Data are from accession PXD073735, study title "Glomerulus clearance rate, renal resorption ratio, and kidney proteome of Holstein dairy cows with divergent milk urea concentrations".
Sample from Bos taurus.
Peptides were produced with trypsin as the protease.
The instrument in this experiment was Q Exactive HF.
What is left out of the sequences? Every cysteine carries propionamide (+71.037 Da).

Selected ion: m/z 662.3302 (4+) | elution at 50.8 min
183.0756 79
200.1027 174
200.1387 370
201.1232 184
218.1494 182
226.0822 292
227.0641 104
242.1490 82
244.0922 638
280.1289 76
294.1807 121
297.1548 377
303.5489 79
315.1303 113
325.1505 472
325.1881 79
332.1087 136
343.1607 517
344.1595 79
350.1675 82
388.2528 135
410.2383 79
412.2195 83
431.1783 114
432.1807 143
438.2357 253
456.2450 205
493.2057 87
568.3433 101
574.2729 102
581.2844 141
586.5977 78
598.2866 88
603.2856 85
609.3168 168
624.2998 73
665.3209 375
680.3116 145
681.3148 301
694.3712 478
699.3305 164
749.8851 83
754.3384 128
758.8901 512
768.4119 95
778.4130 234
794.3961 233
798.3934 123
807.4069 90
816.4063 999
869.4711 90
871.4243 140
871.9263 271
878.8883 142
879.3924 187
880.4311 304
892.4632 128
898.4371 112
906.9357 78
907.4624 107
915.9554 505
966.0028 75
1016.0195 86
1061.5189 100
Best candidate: GTEQSITVAQDEGIRPNTTMEGLAK, probability 90%
Modified residues: none | Molecular formula: C109H184N32O42S | Precursor error: -1.9 ppm | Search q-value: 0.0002 | Species: Bos taurus | Measured neutral mass: 2645.292 Da
Fragment assignments:
218.1494 → y2
388.2528 → y4
1061.5189 → y10
609.3168 → y11++
694.3712 → y13++
758.8901 → y14++
880.4311 → y16++
915.9554 → y17++
1016.0195 → y19++
816.4063 → b8
200.1387 → y2-H2O
201.1232 → y2-NH3
749.8851 → y14-H2O++
807.4069 → y15-H2O++
871.4243 → y16-H2O++
871.9263 → y16-NH3++
906.9357 → y17-H2O++
598.2866 → b6-H2O
699.3305 → b7-H2O
798.3934 → b8-H2O
242.1490 → internal GLA
315.1303 → internal AQD